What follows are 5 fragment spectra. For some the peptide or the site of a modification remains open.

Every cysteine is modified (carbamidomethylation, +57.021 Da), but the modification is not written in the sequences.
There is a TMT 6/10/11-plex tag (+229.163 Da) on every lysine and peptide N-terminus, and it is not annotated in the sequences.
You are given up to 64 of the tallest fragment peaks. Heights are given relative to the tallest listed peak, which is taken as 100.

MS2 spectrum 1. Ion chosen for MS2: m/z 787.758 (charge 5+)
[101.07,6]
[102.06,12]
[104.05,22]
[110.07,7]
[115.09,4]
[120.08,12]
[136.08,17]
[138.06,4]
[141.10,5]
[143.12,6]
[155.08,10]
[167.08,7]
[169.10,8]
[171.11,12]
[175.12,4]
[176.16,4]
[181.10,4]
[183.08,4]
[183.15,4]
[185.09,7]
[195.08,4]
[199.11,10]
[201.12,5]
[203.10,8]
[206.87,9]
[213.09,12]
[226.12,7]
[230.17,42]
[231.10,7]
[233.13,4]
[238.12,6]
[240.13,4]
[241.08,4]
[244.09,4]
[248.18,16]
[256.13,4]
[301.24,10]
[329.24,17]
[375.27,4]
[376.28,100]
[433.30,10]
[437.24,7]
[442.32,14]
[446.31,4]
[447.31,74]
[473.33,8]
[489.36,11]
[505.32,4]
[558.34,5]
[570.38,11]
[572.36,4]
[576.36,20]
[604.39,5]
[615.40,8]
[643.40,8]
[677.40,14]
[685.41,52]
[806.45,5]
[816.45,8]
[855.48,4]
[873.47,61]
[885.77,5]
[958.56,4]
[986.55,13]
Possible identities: not identified

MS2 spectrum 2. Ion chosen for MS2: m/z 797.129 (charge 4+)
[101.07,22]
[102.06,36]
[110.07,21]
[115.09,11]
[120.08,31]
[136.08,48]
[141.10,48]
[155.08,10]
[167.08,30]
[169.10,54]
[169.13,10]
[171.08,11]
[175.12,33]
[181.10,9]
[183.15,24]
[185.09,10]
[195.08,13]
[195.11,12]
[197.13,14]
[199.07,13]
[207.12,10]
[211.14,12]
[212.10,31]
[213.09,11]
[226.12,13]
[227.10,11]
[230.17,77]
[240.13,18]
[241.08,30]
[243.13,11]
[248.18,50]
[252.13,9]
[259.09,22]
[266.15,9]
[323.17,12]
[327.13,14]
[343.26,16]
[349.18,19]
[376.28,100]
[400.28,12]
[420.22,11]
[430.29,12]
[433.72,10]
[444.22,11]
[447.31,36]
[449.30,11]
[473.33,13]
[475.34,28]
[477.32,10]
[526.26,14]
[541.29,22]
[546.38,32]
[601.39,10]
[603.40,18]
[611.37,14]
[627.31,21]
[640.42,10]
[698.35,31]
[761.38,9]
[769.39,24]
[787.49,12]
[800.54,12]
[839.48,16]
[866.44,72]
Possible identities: no reliable match

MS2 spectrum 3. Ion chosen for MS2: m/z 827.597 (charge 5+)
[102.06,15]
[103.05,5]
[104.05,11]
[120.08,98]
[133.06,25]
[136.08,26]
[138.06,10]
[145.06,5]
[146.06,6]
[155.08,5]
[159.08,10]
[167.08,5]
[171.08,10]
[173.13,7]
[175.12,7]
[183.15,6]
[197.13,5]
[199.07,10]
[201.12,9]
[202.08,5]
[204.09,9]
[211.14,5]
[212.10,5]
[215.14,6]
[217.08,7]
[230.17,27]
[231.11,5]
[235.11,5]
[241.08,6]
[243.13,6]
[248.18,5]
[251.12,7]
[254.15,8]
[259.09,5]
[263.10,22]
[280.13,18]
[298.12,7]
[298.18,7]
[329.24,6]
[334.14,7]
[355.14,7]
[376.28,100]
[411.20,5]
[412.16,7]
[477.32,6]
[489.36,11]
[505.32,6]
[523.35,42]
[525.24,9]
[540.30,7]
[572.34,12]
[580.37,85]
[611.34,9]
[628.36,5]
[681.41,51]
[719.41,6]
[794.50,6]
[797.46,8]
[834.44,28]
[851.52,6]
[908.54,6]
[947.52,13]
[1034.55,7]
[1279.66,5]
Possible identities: not identified

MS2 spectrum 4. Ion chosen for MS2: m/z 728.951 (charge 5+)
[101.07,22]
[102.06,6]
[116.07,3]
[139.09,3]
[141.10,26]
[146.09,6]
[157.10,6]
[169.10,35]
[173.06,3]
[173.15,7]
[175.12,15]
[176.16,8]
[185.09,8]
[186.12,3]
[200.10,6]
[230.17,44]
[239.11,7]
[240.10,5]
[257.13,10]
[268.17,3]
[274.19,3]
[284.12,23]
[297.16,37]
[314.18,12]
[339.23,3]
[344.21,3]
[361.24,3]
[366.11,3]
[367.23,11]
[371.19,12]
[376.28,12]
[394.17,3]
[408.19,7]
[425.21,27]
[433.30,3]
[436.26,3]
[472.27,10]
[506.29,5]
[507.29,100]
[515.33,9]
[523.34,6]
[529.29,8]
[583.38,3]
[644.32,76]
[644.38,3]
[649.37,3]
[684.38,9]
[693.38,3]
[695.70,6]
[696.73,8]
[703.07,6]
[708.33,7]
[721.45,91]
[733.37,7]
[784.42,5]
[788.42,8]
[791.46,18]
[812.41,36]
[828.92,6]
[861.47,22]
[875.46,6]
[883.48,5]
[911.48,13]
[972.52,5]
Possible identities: no reliable match

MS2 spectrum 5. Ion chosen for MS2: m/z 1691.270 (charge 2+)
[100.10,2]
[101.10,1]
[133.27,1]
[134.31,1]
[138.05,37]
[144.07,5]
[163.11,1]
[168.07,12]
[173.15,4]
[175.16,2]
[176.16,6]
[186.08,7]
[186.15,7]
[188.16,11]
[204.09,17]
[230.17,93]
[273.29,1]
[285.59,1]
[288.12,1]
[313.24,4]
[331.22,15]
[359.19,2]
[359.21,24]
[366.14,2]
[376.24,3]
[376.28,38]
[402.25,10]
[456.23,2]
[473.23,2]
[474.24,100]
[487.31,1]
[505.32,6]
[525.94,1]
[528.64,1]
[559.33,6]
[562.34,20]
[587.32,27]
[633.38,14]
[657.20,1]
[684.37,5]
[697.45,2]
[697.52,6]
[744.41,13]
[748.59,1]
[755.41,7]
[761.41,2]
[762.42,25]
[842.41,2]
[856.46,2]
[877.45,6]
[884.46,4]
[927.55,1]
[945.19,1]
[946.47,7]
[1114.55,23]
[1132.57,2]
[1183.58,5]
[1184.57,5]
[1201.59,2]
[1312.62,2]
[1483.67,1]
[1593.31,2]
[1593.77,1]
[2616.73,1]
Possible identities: unassigned

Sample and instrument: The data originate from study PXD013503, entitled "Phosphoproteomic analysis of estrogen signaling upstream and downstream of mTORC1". Sample species: Homo sapiens. MS instrument: Q Exactive.